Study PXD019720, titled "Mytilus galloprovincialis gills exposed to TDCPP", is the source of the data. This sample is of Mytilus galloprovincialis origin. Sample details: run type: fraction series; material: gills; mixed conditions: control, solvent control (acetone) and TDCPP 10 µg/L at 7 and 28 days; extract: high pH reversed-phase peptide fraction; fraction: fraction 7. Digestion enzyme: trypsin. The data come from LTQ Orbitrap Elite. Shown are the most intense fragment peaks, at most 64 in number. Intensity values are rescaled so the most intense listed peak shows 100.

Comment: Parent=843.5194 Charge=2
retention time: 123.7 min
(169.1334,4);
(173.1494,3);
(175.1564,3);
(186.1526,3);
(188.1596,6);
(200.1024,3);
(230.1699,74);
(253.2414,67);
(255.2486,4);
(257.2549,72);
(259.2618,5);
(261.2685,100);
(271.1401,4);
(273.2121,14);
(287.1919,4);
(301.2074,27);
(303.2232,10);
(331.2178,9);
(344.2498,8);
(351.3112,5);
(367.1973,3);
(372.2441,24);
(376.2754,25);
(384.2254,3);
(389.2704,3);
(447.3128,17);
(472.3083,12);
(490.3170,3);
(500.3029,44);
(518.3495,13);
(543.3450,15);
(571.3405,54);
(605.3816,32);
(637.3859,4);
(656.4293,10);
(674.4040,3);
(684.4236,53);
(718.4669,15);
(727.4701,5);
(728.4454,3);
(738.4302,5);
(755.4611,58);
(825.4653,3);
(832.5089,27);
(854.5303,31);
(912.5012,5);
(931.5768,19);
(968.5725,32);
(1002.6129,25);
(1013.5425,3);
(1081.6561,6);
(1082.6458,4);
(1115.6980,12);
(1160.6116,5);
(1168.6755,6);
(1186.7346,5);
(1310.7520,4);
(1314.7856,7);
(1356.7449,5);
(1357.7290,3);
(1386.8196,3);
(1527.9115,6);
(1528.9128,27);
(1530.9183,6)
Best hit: [TMT6plex]-AAQALAVNISAAK[TMT6plex] (0.99)
PTMs: a TMT 6/10/11-plex tag on the N-terminus and a TMT 6/10/11-plex tag on K13; Calculated mass: 1685.0241 Da; Mass error: +0.1 ppm; Explained intensity: 63%; Cleavages seen: 12 of 12; From protein: T-complex protein 1 subunit zeta (MGAL_10B007667, A0A8B6F9J1); Protein positions: 16-28; Species: Mytilus galloprovincialis; Residues the ladder does not order: none
Fragment assignments:
200.1024  AQ internal
230.1699  intact tag
271.1401  AQA internal
273.2121  a1
301.2074  b1
344.2498  a2
372.2441  b2
376.2754  y1
384.2254  AQAL internal
447.3128  y2
472.3083  a3
500.3029  b3
518.3495  y3
543.3450  a4
571.3405  b4
605.3816  y4
656.4293  a5
684.4236  b5
718.4669  y5
727.4701  a6
738.4302  b6-NH3
755.4611  b6
832.5089  y6
854.5303  b7
931.5768  y7
968.5725  b8
1002.6129  y8
1081.6561  b9
1115.6980  y9
1186.7346  y10
1310.7520  b12
1314.7856  y11